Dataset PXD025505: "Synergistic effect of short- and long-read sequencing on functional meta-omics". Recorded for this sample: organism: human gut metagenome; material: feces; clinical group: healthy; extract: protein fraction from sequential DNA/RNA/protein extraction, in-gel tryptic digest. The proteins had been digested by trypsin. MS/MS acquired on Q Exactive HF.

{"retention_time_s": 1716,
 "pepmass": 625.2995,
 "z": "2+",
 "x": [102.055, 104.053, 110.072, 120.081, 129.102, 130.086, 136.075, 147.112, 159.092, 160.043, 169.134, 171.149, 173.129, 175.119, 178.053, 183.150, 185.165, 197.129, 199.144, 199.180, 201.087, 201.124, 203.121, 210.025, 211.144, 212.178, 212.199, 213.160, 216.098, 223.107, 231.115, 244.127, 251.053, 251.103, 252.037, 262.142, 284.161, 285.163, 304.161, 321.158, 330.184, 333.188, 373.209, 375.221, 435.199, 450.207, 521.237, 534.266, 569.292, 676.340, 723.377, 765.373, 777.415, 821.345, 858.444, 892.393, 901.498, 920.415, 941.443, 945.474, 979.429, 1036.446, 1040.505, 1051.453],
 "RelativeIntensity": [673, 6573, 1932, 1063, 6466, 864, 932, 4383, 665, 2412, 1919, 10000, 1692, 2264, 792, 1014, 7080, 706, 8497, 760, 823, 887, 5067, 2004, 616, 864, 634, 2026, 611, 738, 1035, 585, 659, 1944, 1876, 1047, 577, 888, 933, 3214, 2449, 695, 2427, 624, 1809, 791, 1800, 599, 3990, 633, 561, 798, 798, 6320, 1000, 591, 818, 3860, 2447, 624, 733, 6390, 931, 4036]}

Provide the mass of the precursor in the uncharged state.
Mass (neutral) 1248.584 Da, computed as (m/z − 1.00728) × 2.

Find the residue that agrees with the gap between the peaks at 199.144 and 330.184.
The interval measures 131.040 and matches methionine (M), residue mass 131.040.

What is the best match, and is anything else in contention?
VVMVGNEAEC(pam)K
ID confidence: 0.90
Other contenders: n/a

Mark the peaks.
147.11  y1
321.16  y2
521.24  y4
821.35  y7
920.42  y8
1051.45  y9
199.14  b2
330.18  b3
129.10  y1-H2O
130.09  y1-NH3
171.15  a2
102.06  imm(E)
104.05  imm(M)

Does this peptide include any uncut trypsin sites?
The peptide contains none.

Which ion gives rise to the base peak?
m/z: 171.149 | Ion: a2 | Description: the first 2 residues (VV), charge 1+, minus CO

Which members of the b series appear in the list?
b2 and b3.

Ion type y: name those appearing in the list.
y1, y2, y4, y7, y8 and y9.